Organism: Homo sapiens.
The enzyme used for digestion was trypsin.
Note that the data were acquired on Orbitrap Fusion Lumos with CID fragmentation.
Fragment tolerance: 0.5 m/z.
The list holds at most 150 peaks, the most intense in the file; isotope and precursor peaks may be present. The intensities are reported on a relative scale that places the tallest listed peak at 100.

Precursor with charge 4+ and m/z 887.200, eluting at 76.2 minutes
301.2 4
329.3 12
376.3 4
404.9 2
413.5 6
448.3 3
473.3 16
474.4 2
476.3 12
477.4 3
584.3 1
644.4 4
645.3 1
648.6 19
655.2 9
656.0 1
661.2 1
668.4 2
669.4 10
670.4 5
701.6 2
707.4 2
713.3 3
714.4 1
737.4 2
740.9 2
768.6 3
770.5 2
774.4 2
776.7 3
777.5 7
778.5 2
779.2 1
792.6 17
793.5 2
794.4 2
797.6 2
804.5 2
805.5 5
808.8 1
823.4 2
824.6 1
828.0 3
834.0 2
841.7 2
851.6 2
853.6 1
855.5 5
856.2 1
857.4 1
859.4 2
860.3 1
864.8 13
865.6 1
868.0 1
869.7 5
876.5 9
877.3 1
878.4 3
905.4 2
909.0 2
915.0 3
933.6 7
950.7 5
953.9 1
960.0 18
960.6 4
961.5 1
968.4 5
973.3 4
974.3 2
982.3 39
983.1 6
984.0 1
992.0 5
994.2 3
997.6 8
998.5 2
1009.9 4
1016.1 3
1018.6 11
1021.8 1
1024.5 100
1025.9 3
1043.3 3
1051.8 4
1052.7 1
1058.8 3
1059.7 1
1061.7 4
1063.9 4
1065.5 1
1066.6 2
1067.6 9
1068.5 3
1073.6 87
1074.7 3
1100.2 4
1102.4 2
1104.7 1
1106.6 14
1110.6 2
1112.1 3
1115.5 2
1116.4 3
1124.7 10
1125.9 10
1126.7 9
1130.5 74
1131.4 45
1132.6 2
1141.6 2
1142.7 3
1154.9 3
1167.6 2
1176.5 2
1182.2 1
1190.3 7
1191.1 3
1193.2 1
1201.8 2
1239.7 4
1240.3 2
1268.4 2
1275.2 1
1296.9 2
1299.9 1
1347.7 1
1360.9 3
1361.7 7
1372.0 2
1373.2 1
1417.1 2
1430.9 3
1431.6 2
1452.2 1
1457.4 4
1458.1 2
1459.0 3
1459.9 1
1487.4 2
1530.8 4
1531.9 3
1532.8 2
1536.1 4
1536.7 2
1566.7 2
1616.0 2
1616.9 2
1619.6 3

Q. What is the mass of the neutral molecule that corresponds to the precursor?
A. Subtract 1.00728 from the m/z and multiply the result by 4: 3544.771 Da.

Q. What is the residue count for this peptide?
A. 28 amino acid residues.

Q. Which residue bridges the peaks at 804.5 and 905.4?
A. The match is threonine (T): gap 100.9, residue mass 101.0.

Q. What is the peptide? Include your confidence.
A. (+229.16)-VFPAC(+57.02)TC(+57.02)TC(+57.02)TRPPSEQEGAVGGERPVPK(+229.16) (prob. 99%)

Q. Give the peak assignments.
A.
- 301.2: a1
- 329.3: b1
- 376.3: y1
- 448.3: a2
- 473.3: y2
- 474.4: y2+i
- 476.3: b2
- 477.4: b2+i
- 644.4: b4
- 645.3: b4+i
- 648.6: y11²⁺
- 655.2: y17³⁺
- 669.4: y4
- 670.4: y4+i
- 792.6: b11²⁺
- 804.5: b5
- 905.4: b6
- 960.0: b24³⁺
- 982.3: y17²⁺
- 997.6: b15²⁺
- 1024.5: y26³⁺
- 1061.7: b16²⁺
- 1073.6: y27³⁺
- 1167.6: y9
- 1239.7: b20²⁺
- 1566.7: b11-NH3

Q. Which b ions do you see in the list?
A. b1, b2, b4, b5, b6, b11, b15, b16, b20 and b24.

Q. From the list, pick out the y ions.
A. y1, y2, y4, y9, y11, y17, y26 and y27.

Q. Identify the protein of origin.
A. ATP-dependent DNA helicase Q4 (RECQL4, O94761), residues 849 to 876.

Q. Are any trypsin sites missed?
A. None.